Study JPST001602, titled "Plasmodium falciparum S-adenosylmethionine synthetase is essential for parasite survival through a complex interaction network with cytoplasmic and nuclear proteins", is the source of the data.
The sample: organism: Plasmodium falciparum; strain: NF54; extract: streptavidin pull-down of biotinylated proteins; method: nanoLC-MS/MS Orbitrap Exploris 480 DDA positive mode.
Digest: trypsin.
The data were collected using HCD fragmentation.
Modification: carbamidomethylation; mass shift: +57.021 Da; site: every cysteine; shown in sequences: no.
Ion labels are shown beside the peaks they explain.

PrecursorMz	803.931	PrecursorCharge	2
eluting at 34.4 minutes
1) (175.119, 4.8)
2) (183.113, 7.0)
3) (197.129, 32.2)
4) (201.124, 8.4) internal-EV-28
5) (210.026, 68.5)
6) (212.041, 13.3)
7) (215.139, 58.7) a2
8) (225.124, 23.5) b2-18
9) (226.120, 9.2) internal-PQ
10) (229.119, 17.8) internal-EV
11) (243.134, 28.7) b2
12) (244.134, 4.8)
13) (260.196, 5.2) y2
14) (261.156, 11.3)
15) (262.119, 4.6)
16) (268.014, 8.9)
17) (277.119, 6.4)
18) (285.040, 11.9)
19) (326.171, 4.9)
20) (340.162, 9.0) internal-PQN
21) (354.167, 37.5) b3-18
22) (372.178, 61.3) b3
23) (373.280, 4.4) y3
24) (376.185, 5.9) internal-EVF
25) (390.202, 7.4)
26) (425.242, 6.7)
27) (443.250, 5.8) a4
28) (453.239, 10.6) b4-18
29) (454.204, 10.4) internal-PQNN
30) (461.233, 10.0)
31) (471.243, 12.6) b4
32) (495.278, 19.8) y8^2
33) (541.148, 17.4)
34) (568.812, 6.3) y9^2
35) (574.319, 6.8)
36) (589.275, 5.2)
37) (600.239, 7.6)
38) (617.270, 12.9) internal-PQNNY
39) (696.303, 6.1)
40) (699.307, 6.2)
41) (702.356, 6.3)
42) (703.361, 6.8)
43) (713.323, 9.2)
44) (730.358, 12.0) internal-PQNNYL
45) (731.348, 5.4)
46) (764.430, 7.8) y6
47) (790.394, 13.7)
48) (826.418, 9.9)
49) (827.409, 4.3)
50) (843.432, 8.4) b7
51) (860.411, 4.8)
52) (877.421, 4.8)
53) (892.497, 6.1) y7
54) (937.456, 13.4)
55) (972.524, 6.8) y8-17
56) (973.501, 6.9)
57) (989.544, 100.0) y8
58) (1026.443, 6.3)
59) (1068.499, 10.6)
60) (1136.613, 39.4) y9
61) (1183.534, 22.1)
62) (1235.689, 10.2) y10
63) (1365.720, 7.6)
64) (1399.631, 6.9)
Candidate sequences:
1) EIEVFPQNNYLIK - confident
Mods: none | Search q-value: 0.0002 | Residues the ladder does not order: E1-I2, N8-Y10, I12-K13